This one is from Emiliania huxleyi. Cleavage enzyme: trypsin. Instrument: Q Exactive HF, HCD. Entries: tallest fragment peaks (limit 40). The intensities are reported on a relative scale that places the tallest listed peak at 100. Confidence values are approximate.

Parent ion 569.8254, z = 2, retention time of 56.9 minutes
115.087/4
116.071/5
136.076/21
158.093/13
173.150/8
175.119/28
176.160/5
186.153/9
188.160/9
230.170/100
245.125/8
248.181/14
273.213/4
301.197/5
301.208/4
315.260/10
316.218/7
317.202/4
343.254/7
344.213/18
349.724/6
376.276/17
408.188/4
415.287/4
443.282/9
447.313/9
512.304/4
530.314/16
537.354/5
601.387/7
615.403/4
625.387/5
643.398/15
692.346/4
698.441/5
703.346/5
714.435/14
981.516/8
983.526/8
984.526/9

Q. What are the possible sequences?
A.
1) (tmt)-NVSLAYSR | 99%

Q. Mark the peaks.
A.
- y1, 175.12
- b1, 344.21
- b2, 443.28
- b3, 530.31
- b4, 643.40
- b5, 714.44
- y1-NH3, 158.09
- y2-NH3, 245.13
- y3-NH3, 408.19
- b3-H2O, 512.30
- b4-H2O, 625.39
- a1, 316.22
- a2, 415.29
- a4, 615.40
- immonium Y, 136.08
- cleaved tag, 230.17

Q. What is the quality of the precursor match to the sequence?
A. The calculated value is m/z 569.8245, and the resulting error is +1.5 ppm.

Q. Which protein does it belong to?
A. PCI domain-containing protein (EMIHUDRAFT_463036, R1D2V9), residues 258 to 265.

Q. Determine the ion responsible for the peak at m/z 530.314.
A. That peak, m/z 530.314, is b3: the first 3 residues (NVS), charge 1+.